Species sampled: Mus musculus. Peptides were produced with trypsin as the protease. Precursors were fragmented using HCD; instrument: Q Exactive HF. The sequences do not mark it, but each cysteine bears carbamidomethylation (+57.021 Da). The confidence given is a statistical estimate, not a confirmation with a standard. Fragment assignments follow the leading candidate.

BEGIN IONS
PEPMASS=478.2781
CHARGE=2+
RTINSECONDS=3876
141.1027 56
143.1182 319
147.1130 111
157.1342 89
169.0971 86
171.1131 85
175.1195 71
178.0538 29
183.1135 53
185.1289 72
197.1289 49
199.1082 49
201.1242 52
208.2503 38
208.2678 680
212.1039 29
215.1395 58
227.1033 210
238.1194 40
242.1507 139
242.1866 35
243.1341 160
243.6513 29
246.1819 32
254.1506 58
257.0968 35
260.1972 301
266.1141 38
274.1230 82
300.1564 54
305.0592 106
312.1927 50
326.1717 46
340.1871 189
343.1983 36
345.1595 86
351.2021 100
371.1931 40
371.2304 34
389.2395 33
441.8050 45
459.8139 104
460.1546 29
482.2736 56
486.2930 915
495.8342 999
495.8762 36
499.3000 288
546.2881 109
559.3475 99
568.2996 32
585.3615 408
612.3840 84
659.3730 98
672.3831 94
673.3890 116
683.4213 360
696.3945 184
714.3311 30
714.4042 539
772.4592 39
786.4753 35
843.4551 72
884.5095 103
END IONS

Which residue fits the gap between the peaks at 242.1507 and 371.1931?
Taking the difference yields 129.0424, in agreement with glutamate (E), residue mass 129.0426.

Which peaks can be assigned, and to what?
ion	m/z
y4	486.29
y6	714.40
y5	585.36
y2	260.20
internal-PEI	340.19
y6-H2O	696.39
b3	242.15
y1	147.11
y8	884.51
internal-GIE	300.16
internal-EVP	326.17
b4	371.19
a4	343.20
y2-H2O	242.19
y3-H2O	371.23
y3	389.24
y4++	243.65

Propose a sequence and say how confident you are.
AGIEVPEIK
P(correct): 99%